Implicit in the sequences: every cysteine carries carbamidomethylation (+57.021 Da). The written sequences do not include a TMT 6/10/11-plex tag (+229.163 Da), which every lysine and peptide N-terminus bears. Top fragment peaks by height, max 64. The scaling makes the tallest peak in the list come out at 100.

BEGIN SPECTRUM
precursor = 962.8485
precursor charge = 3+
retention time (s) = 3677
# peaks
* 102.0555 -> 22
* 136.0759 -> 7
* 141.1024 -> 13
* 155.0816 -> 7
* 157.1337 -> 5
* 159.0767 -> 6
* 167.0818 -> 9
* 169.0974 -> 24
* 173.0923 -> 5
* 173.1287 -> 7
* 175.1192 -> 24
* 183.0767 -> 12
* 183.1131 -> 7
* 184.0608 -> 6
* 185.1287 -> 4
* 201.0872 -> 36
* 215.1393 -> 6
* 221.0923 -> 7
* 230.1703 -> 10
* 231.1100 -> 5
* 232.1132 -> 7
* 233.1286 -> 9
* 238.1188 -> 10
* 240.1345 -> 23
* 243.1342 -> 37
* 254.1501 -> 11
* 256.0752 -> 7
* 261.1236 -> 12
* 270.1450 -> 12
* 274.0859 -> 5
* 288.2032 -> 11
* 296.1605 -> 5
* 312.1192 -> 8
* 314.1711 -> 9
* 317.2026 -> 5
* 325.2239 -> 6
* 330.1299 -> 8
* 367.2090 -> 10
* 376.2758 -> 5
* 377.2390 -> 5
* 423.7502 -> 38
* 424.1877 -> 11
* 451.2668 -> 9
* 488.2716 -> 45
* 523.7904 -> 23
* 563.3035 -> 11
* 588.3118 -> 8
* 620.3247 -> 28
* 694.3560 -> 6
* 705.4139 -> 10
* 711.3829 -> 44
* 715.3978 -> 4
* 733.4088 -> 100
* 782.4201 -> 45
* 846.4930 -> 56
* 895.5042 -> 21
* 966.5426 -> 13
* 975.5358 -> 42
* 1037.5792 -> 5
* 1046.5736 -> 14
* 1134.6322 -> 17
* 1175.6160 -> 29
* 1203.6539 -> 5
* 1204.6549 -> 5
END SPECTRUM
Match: GFEGLLLVDDDLLGVIGHSNFGTIR, 0.65; or none of these, 0.35
Observed mass: 2885.524 Da
Assigned peaks: 175.1192 -> y1, 288.2032 -> y2, 563.3035 -> b3, 620.3247 -> b4, 733.4088 -> b5, 846.4930 -> b6, 715.3978 -> b5-18, 705.4139 -> a5, 330.1299 -> VDD internal, 102.0555 -> Imm-E, 230.1703 -> cleaved tag

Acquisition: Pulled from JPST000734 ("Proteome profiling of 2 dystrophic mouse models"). Species of origin: Mus musculus. Conditions of this sample: strain: C57BL/6 background; material: tibialis anterior muscle; health: mixed: healthy and Duchenne muscular dystrophy models; time: 16 weeks of age; multiplexed genotypes: wild type, mdx, mdx52 (3 mice each); fraction: IEF fraction 33. Protease: trypsin. MS instrument: Q Exactive | fragmentation: HCD.